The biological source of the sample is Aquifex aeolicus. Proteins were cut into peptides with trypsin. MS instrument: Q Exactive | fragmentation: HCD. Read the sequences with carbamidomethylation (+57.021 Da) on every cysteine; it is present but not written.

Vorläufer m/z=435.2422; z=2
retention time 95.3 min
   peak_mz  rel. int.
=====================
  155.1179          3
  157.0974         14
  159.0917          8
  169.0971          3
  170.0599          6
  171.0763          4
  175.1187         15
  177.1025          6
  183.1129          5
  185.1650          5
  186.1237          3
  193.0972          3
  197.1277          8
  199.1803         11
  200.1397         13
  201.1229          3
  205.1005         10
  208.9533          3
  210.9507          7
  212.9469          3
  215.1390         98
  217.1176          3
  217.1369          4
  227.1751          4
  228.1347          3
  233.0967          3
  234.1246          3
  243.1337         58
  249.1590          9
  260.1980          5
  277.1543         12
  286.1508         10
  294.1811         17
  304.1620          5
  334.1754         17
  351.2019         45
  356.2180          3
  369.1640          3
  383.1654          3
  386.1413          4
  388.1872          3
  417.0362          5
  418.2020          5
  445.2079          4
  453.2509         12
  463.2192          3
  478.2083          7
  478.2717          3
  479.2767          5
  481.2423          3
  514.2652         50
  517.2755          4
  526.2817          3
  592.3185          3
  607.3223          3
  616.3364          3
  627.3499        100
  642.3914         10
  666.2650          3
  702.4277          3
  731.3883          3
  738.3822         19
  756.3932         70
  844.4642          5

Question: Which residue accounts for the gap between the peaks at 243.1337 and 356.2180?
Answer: Taking the difference yields 113.0843, in agreement with leucine or isoleucine (L/I), residue mass 113.0841.

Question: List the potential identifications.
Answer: LELYGFK, very high, 99%

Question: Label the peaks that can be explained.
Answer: a2 at 215.1390; b2 at 243.1337; y2-NH3 at 277.1543; y2 at 294.1811; y3-NH3 at 334.1754; y3 at 351.2019; b3 at 356.2180; internal-ELYG at 463.2192; internal-LYGF at 481.2423; y4 at 514.2652; y5 at 627.3499; y6-H2O at 738.3822; y6 at 756.3932